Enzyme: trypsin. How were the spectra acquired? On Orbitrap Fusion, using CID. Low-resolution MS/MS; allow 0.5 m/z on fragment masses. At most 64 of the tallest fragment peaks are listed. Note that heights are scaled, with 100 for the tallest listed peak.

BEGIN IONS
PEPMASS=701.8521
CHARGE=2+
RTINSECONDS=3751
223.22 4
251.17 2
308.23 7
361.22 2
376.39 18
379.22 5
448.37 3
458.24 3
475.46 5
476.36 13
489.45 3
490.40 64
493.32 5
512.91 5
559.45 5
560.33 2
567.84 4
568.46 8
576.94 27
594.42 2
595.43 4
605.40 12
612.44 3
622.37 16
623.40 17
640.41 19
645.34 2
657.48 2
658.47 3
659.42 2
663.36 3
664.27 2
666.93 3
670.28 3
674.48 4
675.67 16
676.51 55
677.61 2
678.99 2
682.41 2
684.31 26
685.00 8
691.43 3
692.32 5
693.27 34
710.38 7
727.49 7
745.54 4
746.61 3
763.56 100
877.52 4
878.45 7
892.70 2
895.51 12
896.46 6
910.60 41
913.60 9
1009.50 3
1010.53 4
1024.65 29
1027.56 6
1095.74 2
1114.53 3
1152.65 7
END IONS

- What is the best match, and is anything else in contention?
  SYGANFSWNK[+229.1629] (0.99)

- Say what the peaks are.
  223.22: a2+, 251.17: b2+, 308.23: b3+, 361.22: b4-H2O+, 376.39: y1+, 379.22: b4+, 476.36: b5-NH3+, 490.40: y2+, 493.32: b5+, 512.91: y6++, 576.94: y8++, 622.37: b6-H2O+, 623.40: b6-NH3+, 640.41: b6+, 676.51: y3+, 677.61: y3+ isotope, 693.27: parent-H2O++, 710.38: b7-NH3+, 727.49: b7+, 745.54: y4-H2O+, 763.56: y4+, 892.70: y5-H2O+, 895.51: b8-H2O+, 910.60: y5+, 913.60: b8+, 1009.50: b9-H2O+, 1010.53: b9-NH3+, 1024.65: y6+, 1027.56: b9+, 1095.74: y7+, 1152.65: y8+

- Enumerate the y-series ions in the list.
  y1, y2, y3, y4, y5, y6, y7 and y8.

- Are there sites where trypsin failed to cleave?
  The peptide contains none.

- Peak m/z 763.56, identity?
  The signal at m/z 763.56 corresponds to y4+, namely the last 4 residues (SWNK), charge 1+.